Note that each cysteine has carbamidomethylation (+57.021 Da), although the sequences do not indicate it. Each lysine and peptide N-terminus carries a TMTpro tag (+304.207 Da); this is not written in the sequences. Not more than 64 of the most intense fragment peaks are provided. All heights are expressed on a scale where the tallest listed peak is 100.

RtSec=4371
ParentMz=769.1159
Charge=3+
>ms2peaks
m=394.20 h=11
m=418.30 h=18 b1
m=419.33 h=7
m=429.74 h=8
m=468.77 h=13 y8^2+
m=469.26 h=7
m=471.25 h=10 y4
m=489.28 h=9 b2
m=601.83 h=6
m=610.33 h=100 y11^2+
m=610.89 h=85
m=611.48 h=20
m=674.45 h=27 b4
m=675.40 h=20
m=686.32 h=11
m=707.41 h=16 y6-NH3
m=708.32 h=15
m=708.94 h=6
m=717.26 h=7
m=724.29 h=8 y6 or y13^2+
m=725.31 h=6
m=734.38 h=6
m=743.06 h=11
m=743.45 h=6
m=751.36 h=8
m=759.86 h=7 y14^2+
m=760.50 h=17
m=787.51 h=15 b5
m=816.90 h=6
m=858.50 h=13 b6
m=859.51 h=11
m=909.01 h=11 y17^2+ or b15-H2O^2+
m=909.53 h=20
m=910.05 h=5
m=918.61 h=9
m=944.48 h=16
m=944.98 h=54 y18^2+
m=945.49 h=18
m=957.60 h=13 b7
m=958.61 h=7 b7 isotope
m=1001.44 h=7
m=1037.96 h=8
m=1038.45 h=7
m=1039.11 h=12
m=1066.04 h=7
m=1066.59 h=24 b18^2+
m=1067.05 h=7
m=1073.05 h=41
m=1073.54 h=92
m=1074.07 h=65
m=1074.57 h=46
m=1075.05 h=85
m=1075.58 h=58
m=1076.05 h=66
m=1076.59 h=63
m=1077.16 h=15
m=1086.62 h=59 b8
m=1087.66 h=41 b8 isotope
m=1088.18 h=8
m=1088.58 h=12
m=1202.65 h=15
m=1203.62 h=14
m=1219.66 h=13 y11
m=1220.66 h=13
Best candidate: IAGQIAVEPGEVIPRPQAR
Estimated confidence: almost certain, 99%
Other contenders: none
Mods: only the fixed ones
Chemical formula: C96[13C]7H174N28[15N]2O29
Calculated monoisotopic mass: 2304.3239 Da
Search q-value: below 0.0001

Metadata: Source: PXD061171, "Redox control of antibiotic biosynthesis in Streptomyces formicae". Taxon: Streptomyces formicae. Experimental condition: material: whole-cell biomass; medium: SFM agar; time: 5 days growth. Proteolytic enzyme: trypsin. The peptide ions were fragmented by CID; the mass spectrometer was Orbitrap Eclipse. Fragment m/z values are accurate only to about 0.5.